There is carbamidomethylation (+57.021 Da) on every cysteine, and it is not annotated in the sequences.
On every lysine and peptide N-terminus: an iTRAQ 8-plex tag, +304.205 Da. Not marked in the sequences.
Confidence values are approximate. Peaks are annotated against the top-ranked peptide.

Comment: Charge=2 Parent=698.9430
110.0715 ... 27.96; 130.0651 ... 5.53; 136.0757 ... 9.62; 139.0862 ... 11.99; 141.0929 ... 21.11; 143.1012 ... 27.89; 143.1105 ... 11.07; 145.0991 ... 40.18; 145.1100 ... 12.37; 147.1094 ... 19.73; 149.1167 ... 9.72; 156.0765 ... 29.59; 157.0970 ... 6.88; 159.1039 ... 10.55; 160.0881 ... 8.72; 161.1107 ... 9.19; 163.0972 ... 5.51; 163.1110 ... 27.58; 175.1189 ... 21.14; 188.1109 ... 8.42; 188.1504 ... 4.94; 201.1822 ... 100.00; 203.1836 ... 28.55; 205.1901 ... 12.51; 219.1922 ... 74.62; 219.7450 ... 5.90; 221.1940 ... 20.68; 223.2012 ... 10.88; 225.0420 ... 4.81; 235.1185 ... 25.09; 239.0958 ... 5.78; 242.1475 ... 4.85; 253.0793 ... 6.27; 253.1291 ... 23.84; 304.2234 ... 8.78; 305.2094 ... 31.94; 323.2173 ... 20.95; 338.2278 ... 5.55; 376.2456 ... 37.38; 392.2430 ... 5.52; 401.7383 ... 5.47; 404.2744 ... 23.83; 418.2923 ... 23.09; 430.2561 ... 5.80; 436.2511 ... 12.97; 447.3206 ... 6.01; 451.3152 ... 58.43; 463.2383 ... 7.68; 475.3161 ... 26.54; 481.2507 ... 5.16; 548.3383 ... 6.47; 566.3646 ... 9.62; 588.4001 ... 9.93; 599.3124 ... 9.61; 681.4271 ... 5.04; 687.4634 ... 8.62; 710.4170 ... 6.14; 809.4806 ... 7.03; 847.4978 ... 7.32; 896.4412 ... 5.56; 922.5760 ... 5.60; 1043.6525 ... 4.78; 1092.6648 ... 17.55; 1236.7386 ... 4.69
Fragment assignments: 451.3152 [y1]; 710.4170 [y3]; 809.4806 [y4]; 922.5760 [y5]; 376.2456 [b1]; 475.3161 [b2]; 588.4001 [b3]; 687.4634 [b4]; 847.4978 [b5]; 447.3206 [a2]; 305.2094 [intact tag]
Top hit: AVIVCVK
Assignment confidence: confident
Modified residues: only the fixed ones
Molecular formula: C49[13C]14H113N15[15N]2O15S
Calculated monoisotopic mass: 1395.8733 Da
Precursor error: -1.3 ppm
Intensity explained: 20%
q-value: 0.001
From protein: Putative phenazine biosynthesis-like domain-containing protein (C7M84_004253, A0A3R7QFE6)
Location: 202-208
Neutral mass: 1395.871 Da
Residues whose order the peaks leave open: none

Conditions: The sample comes from Penaeus vannamei. Sample details: material: hepatopancreas; treatment: white spot syndrome virus infection; time: 12 h post infection. Protease: trypsin. Spectra from Q Exactive HF.